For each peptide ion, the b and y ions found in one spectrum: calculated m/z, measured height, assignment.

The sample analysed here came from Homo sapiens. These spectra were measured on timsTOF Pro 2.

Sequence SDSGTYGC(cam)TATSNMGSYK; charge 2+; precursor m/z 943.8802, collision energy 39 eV
310.176 86 y2+
448.167 61 b5+
454.230 64 y4+
585.270 51 y5+
611.231 100 b6+
668.252 32 b7+
699.313 49 y6+
786.345 80 y7+
828.283 60 b8+
887.393 61 y8+
929.331 55 b9+
958.430 52 y9+
1000.368 75 b10+
1059.478 45 y10+
1101.415 63 b11+
1219.508 24 y11+
1276.530 32 y12+
1302.490 12 b13+
1433.531 27 b14+
1439.593 35 y13+
1684.694 51 y16+

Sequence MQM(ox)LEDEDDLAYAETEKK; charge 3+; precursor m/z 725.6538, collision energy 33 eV
260.106 26 b2+
275.208 34 y2+
407.142 29 b3+
434.724 44 y7++
505.298 32 y4+
520.226 33 b4+
584.298 49 y10++
634.341 20 y5+
641.812 28 y11++
649.268 28 b5+
705.378 31 y6+
706.333 49 y12++
763.846 59 y13++
764.295 25 b6+
828.368 58 y14++
868.441 100 y7+
884.910 42 y15++
893.338 6 b7+
939.478 34 y8+
958.427 36 y16++
1008.365 6 b8+
1022.457 27 y17++
1123.392 37 b9+
1167.589 14 y10+
1236.476 12 b10+
1282.616 22 y11+
1307.513 12 b11+

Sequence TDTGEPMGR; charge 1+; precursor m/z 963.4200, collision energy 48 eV
375.151 96 b4+
460.234 68 y4+
732.287 61 b7+
747.345 100 y7+
862.372 44 y8+

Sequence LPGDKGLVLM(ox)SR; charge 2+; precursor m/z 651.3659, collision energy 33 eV
383.193 85 b4+
511.287 41 b5+
522.270 39 y4+
568.309 84 b6+
621.339 30 y5+
681.393 57 b7+
734.423 28 y6+
780.461 73 b8+
791.444 77 y7+
893.545 41 b9+
919.539 100 y8+
1034.566 40 y9+
1091.588 45 y10+
1188.641 32 y11+

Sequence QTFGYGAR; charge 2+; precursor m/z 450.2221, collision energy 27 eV
230.114 8 b2+
246.156 9 y2+
303.178 12 y3+
434.203 8 b4+
466.241 38 y4+
523.262 100 y5+
670.331 64 y6+
725.325 10 b7+
771.378 26 y7+

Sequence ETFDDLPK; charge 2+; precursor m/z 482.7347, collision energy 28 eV
244.166 45 y2+
357.250 35 y3+
472.277 46 y4+
587.304 100 y5+
608.220 31 b5+
734.372 88 y6+
835.420 27 y7+

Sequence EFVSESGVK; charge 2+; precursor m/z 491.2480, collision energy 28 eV
246.181 6 y2+
277.118 12 b2+
303.203 9 y3+
390.235 12 y4+
519.277 24 y5+
606.309 100 y6+
705.378 49 y7+
852.446 4 y8+

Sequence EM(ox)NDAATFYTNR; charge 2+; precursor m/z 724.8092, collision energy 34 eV
277.085 56 b2+
390.210 60 y3+
391.128 50 b3+
506.155 44 b4+
553.273 100 y4+
577.192 62 b5+
648.229 43 b6+
700.341 79 y5+
749.277 37 b7+
801.389 66 y6+
872.426 51 y7+
896.345 44 b8+
943.463 82 y8+
1058.490 18 y9+
1172.533 91 y10+

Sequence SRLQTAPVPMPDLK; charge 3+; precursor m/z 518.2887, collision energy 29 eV
260.197 50 y2+
329.188 55 b6++
350.689 28 y6++
357.224 39 b3+
375.224 32 y3+
377.714 53 b7++
472.277 72 y4+
485.283 24 b4+
586.331 100 b5+
603.317 44 y5+
657.368 80 b6+
700.370 79 y6+
733.413 25 y13++
754.421 26 b7+
799.438 35 y7+
853.489 58 b8+
896.491 24 y8+
967.528 15 y9+

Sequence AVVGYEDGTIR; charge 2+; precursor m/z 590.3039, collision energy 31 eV
270.181 10 b3+
327.203 16 b4+
389.251 6 y3+
446.272 13 y4+
490.266 1 b5+
561.299 23 y5+
619.309 7 b6+
690.342 26 y6+
734.336 5 b7+
791.357 4 b8+
853.405 13 y7+
892.405 6 b9+
910.427 100 y8+
1009.495 27 y9+